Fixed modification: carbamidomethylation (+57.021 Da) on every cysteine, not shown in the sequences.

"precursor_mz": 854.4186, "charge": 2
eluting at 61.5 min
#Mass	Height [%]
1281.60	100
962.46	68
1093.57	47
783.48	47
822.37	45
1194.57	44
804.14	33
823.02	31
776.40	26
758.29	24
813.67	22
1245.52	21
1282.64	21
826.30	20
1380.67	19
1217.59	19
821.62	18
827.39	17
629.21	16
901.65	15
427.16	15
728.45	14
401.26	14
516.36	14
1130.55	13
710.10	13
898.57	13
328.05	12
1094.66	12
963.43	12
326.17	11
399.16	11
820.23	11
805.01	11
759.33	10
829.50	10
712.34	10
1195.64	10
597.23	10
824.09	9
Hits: {"TPEVSTMDAM(+15.99)LDLIR": "firm, 99%"}
PTMs: oxidation on M10
Precursor error: +0.4 ppm
Cleavages seen: 9 of 14
Source protein: Excitatory amino acid transporter 3 (Slc1a1, P51906)
Protein positions: 133-147
Neutral mass: 1706.823 Da
What each peak is:
* 328.05 = b3
* 399.16 = a4
* 401.26 = y3
* 427.16 = b4
* 516.36 = y4
* 597.23 = b6-H2O
* 776.40 = y6
* 804.14 = y14²⁺
* 829.50 = y7-H2O
* 962.46 = y8
* 963.43 = y8 iso1
* 1093.57 = y9
* 1094.66 = y9 iso1
* 1194.57 = y10
* 1195.64 = y10 iso1
* 1281.60 = y11
* 1282.64 = y11 iso1
* 1380.67 = y12

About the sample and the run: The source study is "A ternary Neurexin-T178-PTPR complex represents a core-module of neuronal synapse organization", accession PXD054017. The study covers Mus musculus and Rattus norvegicus. Recorded for this sample: material: brain membrane fraction; treatment: affinity purification with anti-NRX1-3; method: Orbitrap Elite, CID top10. Cleaved with trypsin. Low-resolution MS/MS; allow 0.5 m/z on fragment masses.